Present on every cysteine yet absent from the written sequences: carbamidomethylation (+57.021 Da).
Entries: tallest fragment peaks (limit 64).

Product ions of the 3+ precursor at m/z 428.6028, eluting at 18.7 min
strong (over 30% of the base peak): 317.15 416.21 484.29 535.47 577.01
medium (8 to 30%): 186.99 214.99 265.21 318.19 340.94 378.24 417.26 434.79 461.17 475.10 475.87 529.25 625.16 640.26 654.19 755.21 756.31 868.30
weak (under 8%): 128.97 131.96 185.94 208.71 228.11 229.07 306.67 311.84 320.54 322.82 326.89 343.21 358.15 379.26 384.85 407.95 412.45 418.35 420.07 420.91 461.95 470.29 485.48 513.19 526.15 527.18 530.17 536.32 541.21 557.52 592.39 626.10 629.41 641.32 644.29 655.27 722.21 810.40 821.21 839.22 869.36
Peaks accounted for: 131.96 [y1], 317.15 [y3], 416.21 [y4], 529.25 [y5], 265.21 [y5²⁺], 644.29 [y6], 322.82 [y6²⁺], 535.47 [y10²⁺], 214.99 [b2], 343.21 [b3], 640.26 [b6], 320.54 [b6²⁺], 755.21 [b7], 378.24 [b7²⁺], 868.30 [b8], 434.79 [b8²⁺], 484.29 [b9²⁺], 577.01 [b11²⁺], 475.10 [b9-H2O²⁺], 186.99 [a2], 417.26 [y4 M+1], 641.32 [b6 M+1], 756.31 [b7 M+1], 869.36 [b8 M+1]
Assignment: TIKPSLDLVGKI (prob. 99%)
Chemical formula: C59H106N14O17 | Precursor mass error: +0.4 ppm | Share of listed intensity explained: 74% | Cleavages seen: 7 of 11 | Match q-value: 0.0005 | Source protein: Alkyl hydroperoxide reductase C (ahpC, A0A1C0XPY9) | Protein positions: 176-187 | Precursor neutral mass: 1282.787 Da

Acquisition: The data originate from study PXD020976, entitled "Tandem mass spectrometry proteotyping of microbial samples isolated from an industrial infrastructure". Enzymatic digestion was performed using trypsin. The measurements were made on LTQ Orbitrap. MS2 resolution: low (0.5 m/z tolerance).